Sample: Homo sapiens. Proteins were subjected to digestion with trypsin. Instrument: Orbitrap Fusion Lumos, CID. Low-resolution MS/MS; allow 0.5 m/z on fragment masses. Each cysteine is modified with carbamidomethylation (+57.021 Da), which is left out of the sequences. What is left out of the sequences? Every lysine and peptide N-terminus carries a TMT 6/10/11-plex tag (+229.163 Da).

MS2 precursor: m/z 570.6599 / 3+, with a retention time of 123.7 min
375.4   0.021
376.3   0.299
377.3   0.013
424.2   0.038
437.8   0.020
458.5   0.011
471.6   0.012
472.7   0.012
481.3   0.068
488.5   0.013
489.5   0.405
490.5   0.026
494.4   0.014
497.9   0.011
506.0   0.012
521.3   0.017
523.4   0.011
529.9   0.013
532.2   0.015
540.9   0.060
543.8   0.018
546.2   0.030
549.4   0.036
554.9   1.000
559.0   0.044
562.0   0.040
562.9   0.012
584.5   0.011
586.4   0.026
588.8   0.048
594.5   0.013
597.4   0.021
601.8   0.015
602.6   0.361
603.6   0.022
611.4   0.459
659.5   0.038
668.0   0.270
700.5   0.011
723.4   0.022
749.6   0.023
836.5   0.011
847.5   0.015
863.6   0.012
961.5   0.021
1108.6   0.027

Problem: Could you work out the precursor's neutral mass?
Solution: It is 1708.958 Da, since (m/z − 1.00728) × 3 gives that value.

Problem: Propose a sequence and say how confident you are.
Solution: DIQNM(+15.99)NFLLK
Match confidence: 99%

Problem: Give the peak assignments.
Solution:
mz,ion
375.4,y4(2+)
376.3,y1
377.3,y1+i
424.2,b5(2+)
481.3,b6(2+)
489.5,y2
490.5,y2+i
554.9,b7(2+)
586.4,b3
602.6,y3
603.6,y3+i
611.4,b8(2+)
668.0,b9(2+)
749.6,y4
847.5,b5
863.6,y5
961.5,b6
1108.6,b7

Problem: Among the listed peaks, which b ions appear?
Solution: b3, b5, b6, b7, b8 and b9.

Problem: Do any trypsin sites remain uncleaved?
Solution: The peptide contains none.

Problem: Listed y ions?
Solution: y1, y2, y3, y4 and y5.

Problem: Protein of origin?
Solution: Kinectin (KTN1, Q86UP2), residues 639 to 648.